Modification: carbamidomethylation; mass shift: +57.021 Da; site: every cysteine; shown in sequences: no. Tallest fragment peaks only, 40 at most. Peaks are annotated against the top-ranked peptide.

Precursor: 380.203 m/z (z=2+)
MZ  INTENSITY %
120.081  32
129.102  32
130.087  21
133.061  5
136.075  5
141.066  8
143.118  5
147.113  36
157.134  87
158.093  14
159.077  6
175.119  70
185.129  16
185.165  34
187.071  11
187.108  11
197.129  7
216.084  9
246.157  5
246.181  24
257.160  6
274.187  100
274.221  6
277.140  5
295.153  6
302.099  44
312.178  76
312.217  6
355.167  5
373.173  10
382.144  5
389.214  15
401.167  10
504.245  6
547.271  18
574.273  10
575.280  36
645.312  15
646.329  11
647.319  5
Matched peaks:
175.119 y1
274.187 y2
389.214 y3
504.245 y4
575.280 y5
185.129 b2
158.093 y1-NH3
257.160 y2-NH3
157.134 a2
159.077 internal-AD-CO
187.071 internal-AD
302.099 internal-ADD
401.167 internal-ADDV
Suggested sequence: AIADDVR
Conf.: 0.99
Competing matches: nothing close
PTMs: none
Formula: C31H54N10O12
Calculated monoisotopic mass: 758.3923 Da
From protein: Gamma-glutamyl phosphate reductase (proA, B4EUV1)
Protein's organism: Proteus mirabilis
Precursor neutral mass: 758.391 Da
Stretches of unproven order: A1-I2

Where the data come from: Species listed for the study: Candida albicans and Proteus mirabilis HI4320. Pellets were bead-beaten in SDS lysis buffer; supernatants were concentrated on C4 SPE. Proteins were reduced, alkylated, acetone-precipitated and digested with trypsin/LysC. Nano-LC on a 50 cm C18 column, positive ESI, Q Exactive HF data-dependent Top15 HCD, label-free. Experimental condition: strain: HI4320; medium: KBM cell culture medium; treatment: none (unconditioned medium); time: 5 h. The peptides result from digestion with trypsin. MS used: Q Exactive HF.